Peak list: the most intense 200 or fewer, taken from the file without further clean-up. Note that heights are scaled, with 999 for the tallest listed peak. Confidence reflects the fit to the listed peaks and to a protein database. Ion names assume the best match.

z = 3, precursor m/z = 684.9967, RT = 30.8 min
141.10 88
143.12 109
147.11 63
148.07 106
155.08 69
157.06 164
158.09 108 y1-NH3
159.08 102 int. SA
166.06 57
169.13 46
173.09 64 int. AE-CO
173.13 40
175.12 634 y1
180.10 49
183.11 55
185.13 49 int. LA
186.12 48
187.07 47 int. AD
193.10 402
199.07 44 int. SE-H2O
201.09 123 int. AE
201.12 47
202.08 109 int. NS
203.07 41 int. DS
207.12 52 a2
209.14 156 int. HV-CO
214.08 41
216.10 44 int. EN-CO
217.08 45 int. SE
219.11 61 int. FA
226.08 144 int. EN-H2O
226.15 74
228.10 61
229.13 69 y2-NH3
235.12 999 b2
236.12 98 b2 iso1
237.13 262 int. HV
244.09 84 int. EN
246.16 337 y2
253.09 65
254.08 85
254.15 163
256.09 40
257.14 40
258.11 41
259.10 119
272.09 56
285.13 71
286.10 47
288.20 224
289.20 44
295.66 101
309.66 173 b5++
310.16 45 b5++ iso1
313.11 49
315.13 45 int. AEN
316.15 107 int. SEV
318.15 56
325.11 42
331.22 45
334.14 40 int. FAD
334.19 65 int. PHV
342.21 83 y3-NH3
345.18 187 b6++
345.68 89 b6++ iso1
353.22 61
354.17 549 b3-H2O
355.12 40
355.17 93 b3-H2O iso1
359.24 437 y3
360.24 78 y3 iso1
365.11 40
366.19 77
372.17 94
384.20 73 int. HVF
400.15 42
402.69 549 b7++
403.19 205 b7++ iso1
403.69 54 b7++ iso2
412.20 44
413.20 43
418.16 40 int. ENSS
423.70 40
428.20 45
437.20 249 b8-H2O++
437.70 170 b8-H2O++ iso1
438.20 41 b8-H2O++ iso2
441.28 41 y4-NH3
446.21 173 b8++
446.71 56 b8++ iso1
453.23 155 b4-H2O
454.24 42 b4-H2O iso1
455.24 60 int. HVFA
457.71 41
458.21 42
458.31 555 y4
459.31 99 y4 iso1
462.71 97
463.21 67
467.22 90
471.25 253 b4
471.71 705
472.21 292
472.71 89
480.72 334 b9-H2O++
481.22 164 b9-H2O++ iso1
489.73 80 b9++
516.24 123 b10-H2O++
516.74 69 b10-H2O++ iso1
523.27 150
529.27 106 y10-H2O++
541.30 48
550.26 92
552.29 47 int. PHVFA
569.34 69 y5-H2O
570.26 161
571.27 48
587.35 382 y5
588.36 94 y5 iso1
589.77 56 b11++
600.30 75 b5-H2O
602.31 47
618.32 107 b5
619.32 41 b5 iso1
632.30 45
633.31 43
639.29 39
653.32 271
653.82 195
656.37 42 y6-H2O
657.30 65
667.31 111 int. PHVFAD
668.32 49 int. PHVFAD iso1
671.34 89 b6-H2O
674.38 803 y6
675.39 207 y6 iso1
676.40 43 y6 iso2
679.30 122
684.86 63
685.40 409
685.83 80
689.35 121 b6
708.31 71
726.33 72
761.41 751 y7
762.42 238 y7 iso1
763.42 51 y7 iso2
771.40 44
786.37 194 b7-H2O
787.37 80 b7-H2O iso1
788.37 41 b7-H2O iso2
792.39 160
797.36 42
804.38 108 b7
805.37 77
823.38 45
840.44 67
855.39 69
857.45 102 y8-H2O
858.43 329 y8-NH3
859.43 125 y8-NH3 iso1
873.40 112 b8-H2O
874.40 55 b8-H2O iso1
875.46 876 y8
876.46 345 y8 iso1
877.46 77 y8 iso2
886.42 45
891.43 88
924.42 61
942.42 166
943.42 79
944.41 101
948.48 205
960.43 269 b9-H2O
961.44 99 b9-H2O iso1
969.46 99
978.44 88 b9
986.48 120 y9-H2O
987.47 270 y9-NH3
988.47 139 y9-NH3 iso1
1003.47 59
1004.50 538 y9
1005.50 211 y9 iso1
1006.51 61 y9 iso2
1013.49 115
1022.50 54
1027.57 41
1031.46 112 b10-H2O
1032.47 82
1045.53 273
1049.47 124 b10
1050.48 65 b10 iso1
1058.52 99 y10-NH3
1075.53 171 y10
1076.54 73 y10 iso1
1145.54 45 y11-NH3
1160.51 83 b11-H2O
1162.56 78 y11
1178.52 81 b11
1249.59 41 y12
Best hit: HPHVFADSSAENSSEVLAR, 99%
Mods: none
Monoisotopic mass: 2051.9661 Da
Bond coverage: 16 of 18
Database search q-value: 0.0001
Source protein: Nucleoside triphosphate pyrophosphohydrolase (mazG, P0AEY4)
Residues: 96-114
Taxon: Escherichia coli
Stretches of unproven order: H1-P2, H3-V4

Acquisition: The sample analysed here came from Escherichia coli. Digested with trypsin. MS instrument: Q Exactive | fragmentation: HCD.